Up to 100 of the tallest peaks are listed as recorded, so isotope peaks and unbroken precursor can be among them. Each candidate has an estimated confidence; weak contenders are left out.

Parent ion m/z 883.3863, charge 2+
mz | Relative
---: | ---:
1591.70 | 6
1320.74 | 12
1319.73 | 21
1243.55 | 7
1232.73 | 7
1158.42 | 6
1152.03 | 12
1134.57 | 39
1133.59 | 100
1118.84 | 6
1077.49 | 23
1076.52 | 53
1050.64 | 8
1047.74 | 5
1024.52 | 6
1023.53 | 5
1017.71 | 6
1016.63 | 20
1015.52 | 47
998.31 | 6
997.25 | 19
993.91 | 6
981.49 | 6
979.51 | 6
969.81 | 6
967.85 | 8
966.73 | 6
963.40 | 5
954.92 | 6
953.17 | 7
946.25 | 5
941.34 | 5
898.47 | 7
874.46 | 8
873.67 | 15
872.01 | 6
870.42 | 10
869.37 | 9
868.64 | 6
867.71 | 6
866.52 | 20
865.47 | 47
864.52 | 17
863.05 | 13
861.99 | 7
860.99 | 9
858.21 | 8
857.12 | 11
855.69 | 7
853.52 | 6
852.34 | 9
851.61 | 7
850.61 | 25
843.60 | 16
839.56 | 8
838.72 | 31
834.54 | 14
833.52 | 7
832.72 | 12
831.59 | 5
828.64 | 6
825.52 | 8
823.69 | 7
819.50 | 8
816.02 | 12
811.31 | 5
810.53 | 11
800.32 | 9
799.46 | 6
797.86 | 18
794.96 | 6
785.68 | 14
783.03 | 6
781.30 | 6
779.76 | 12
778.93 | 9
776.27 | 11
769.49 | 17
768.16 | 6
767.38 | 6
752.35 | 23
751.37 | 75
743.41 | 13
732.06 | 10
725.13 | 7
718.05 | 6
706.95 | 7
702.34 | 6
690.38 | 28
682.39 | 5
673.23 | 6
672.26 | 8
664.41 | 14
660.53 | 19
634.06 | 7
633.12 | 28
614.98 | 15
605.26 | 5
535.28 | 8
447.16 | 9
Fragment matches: 535.28 (y4), 664.41 (y5 +E), 751.37 (y6 +S), 850.61 (y7 +V), 979.51 (y8 +E), 1076.52 (y9 +P), 1133.59 (y10 +G), 1319.73 (y11 +W), 660.53 (y11++), 447.16 (b4), 633.12 (b5 +W), 690.38 (b6 +G), 1015.52 (b9 +PEV), 1591.70 (b14), 672.26 (b6-H2O), 898.47 (b8-H2O), 605.26 (a5), 634.06 (b5 13C), 752.35 (y6 13C), 851.61 (y7 13C), 1016.63 (b9 13C), 1077.49 (y9 13C), 1134.57 (y10 13C), 1320.74 (y11 13C)
Possible identities:
1. SDDEWGPEVSENFVR [very strong]
PTMs: none
Theoretical neutral mass: 1764.7591 Da
Intensity explained: 45%
Cleavages seen: 9 of 14
Source protein: Plastid lipid-associated protein/fibrillin conserved domain-containing protein (KP509_17G059600, A0A8T2SWK8)
Precursor neutral mass: 1764.758 Da

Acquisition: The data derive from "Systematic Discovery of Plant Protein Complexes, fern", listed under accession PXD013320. The specimen is from Ceratopteris richardii. Recorded for this sample: run type: fraction series; material: frond extract; extract: native extract, size exclusion chromatography. The protease used was trypsin. The experiment used Orbitrap Fusion as its mass spectrometer. Fragment masses are of low resolution, good to about 0.5 m/z.